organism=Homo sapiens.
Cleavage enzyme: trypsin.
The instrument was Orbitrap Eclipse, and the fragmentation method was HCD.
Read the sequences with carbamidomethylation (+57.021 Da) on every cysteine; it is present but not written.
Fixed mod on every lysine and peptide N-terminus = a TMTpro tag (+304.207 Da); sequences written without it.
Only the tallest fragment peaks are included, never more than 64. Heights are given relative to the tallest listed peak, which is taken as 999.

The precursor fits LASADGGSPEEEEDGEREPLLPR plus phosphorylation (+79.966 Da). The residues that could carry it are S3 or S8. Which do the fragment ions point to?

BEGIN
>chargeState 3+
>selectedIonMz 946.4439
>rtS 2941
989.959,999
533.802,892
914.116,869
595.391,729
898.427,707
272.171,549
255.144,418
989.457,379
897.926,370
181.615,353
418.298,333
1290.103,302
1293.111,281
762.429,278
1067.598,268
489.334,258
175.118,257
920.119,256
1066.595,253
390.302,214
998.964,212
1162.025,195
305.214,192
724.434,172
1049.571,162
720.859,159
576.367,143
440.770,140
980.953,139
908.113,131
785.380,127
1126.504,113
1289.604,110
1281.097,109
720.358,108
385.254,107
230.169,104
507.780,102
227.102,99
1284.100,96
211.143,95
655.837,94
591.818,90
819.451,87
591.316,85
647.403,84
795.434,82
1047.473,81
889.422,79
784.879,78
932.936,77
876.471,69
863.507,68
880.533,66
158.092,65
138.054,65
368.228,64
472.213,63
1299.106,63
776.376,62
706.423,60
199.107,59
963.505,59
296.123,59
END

The peptide is LASADGGS[Phospho]PEEEEDGEREPLLPR; the site is S8. Judged by b3 at 576.367, b5 at 762.429 and b6 at 819.451, the fit is to S8 and not to S3.

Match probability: 99%
Fragment ions: {"175.118": "y1", "272.171": "y2", "385.254": "y3", "595.391": "y5", "724.434": "y6", "880.533": "y7", "440.770": "y7^2+", "1066.595": "y9", "533.802": "y9^2+", "591.316": "y10^2+", "655.837": "y11^2+", "720.358": "y12^2+", "784.879": "y13^2+", "897.926": "y15^2+", "418.298": "b1", "489.334": "b2", "576.367": "b3", "647.403": "b4", "762.429": "b5", "819.451": "b6", "876.471": "b7", "158.092": "y1-17", "255.144": "y2-17", "368.228": "y3-17", "706.423": "y6-18", "863.507": "y7-17", "1049.571": "y9-17", "889.422": "y15-17^2+", "989.457": "y18-98^2+", "390.302": "a1", "199.107": "internal-PE-28", "211.143": "internal-PL", "227.102": "internal-PE", "472.213": "internal-GERE", "305.214": "whole tag", "591.818": "y10^2+ iso1", "720.859": "y12^2+ iso1", "785.380": "y13^2+ iso1", "898.427": "y15^2+ iso1", "1067.598": "y9 iso1"}